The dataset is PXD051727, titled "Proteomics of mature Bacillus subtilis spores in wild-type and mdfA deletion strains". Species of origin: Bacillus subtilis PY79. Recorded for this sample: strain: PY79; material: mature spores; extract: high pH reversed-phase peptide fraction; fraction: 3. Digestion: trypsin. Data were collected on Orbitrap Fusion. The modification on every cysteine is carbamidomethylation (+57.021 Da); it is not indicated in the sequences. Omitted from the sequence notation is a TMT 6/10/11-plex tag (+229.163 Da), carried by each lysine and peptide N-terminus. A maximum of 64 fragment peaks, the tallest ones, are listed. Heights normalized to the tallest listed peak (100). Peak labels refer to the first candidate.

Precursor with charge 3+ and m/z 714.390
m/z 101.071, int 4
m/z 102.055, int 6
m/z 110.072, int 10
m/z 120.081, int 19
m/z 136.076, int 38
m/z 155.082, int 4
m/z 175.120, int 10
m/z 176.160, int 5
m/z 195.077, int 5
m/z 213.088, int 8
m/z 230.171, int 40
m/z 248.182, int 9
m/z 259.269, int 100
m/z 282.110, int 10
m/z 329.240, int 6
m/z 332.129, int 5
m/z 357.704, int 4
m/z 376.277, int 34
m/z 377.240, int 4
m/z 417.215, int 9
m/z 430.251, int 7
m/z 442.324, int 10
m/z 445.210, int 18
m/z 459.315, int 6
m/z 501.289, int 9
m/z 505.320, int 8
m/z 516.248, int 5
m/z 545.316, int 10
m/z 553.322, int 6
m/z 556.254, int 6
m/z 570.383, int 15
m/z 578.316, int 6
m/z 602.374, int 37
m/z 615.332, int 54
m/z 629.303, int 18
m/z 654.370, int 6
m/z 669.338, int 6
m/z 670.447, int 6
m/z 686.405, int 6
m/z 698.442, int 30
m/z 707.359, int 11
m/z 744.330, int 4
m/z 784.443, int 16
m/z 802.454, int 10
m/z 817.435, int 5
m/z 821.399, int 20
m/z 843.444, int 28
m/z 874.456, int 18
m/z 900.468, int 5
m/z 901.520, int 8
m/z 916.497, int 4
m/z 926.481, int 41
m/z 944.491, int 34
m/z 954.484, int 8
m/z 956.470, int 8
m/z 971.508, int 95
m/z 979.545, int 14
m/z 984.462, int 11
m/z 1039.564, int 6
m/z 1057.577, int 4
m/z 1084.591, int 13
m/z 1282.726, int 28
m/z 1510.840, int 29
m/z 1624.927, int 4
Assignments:
175.120: y1
553.322: y4
654.370: y5
817.435: y6
874.456: y7
971.508: y8
1084.591: y9
430.251: b2
501.289: b3
615.332: b4
843.444: b6
944.491: b7
1057.577: b8
954.484: y8-NH3
926.481: b7-H2O
1039.564: b8-H2O
916.497: a7
556.254: internal PGYTH
669.338: internal PGYTHL
101.071: imm. Q
102.055: imm. E
110.072: imm. H
136.076: imm. Y
230.171: cleaved tag
Suggested sequence: AEANVETILPGYTHLQR (confident)
Elemental formula: C92[13C]4H154N25[15N]O29; Calculated monoisotopic mass: 2140.1480 Da; Share of listed intensity explained: 45%; From protein: Argininosuccinate lyase (argH, O34858); Species: Bacillus subtilis